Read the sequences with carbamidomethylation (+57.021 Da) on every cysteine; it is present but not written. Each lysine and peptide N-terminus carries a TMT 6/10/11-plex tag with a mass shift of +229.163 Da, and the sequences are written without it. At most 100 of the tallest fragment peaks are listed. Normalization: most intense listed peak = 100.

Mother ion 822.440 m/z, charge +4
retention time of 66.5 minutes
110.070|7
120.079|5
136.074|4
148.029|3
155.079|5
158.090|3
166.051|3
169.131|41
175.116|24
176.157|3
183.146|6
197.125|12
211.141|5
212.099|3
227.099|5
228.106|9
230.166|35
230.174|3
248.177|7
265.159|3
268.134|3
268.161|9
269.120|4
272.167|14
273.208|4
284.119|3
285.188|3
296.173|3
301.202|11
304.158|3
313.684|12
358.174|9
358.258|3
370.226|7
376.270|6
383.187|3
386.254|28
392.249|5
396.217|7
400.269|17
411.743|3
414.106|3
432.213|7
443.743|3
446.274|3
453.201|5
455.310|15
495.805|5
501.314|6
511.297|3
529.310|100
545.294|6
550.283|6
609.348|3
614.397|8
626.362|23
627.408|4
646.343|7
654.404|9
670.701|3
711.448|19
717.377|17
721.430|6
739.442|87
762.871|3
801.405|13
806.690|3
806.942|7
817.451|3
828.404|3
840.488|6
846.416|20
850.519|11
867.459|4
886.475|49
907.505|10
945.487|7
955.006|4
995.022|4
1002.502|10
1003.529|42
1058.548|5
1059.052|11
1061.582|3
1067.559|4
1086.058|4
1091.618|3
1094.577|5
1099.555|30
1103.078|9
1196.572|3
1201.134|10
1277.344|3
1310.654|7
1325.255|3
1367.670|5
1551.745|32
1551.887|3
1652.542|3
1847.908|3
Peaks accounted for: 175.116 = y1 | 304.158 = y2 | 432.213 = y3 | 545.294 = y4 | 646.343 = y5 | 717.377 = y6 | 846.416 = y7 | 945.487 = y8 | 1002.502 = y9 | 1099.555 = y10 | 550.283 = y10²⁺ | 1310.654 = y12 | 1367.670 = y13 | 1551.745 = y15 | 955.006 = y16²⁺ | 1003.529 = y17²⁺ | 1067.559 = y18²⁺ | 1103.078 = y19²⁺ | 1201.134 = y21²⁺ | 301.202 = b1 | 400.269 = b2 | 529.310 = b3 | 626.362 = b4 | 739.442 = b5 | 886.475 = b6 | 158.090 = y1-NH3 | 828.404 = y7-H2O | 1196.572 = y11-NH3 | 995.022 = y17-NH3²⁺ | 1058.548 = y18-H2O²⁺ | 1059.052 = y18-NH3²⁺ | 511.297 = b3-H2O | 721.430 = b5-H2O | 273.208 = a1 | 501.314 = a3 | 711.448 = a5 | 155.079 = int. GP | 169.131 = int. PV-CO | 183.146 = int. PL-CO | 197.125 = int. PV | 211.141 = int. PL | 212.099 = int. PN | 227.099 = int. EP | 268.161 = int. PVA | 269.120 = int. GPN | 358.174 = int. PLM[Oxidation] | 383.187 = int. PGVE | 396.217 = int. PVAQ | 453.201 = int. PSGPN | 455.310 = int. PK | 654.404 = int. AQPK | 850.519 = int. PVAQPK | 230.166 = intact tag
Interpretation: AVEPLM[Oxidation]PVAQPKPSGPNPGVEATLQER
Confidence: 0.99
Modified residues: oxidation on M6
Molecular formula: C139[13C]8H242N36[15N]2O44S
Monoisotopic mass: 3285.7797 Da
Cleavages seen: 23 of 26
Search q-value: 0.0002
Source protein: Coiled-coil and C2 domain-containing protein 1A (Cc2d1a, Q8K1A6)
Precursor neutral mass: 3285.731 Da

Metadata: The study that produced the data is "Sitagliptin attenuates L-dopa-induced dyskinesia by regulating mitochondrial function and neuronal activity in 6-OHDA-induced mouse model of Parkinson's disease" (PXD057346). In terms of species, the sample is from Mus musculus. The sample: run type: fraction series; material: striatum; mixed conditions: vehicle + L-dopa and sitagliptin + L-dopa; fraction: fraction 05. Digestion was done with trypsin. Data were collected with HCD fragmentation on Orbitrap Exploris 240.